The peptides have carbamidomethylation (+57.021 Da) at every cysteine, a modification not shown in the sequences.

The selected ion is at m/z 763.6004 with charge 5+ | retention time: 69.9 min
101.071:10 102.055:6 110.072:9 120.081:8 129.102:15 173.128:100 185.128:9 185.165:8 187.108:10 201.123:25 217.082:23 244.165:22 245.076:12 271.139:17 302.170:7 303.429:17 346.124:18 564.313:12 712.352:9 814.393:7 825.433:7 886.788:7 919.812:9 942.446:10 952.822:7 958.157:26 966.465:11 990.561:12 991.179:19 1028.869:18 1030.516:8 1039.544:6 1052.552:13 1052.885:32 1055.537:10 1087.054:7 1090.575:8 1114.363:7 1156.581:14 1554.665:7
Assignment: SLTDELALVDVLEDKLKGEMMDLQHGSLFLQTPK
Confidence in the match: 90%
Formula: C168H277N41O55S2
Precursor mass error: +2.0 ppm
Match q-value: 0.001
Observed mass: 3812.966 Da
Annotation:
m/z 101.071: immonium Q
m/z 102.055: immonium E
m/z 110.072: immonium H
m/z 120.081: immonium F
m/z 129.102: y(1)-H2O
m/z 173.128: a(2)
m/z 185.128: int(LA)
m/z 201.123: b(2)
m/z 217.082: int(TD)
m/z 244.165: y(2)
m/z 245.076: int(DE)
m/z 302.170: b(3)
m/z 346.124: int(TDE)
m/z 564.313: y(10)²⁺
m/z 712.352: b(7)-H2O
m/z 825.433: b(8)-H2O
m/z 886.788: y(23)³⁺
m/z 919.812: y(24)³⁺
m/z 958.157: y(25)³⁺
m/z 966.465: y(17)²⁺
m/z 990.561: y(9)
m/z 991.179: y(26)³⁺
m/z 1028.869: y(27)³⁺
m/z 1030.516: y(18)²⁺
m/z 1052.552: y(28)³⁺
m/z 1052.885: y(28)³⁺ iso1
m/z 1087.054: y(19)²⁺
Probably mixed in: AAQVTIQSSGTFSTK [z=2] - b(3) 271.139, y(8) 814.393, y(9) 942.446, y(10) 1055.537, y(11) 1156.581

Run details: Protein cleavage by trypsin. Instrument = Q Exactive HF-X.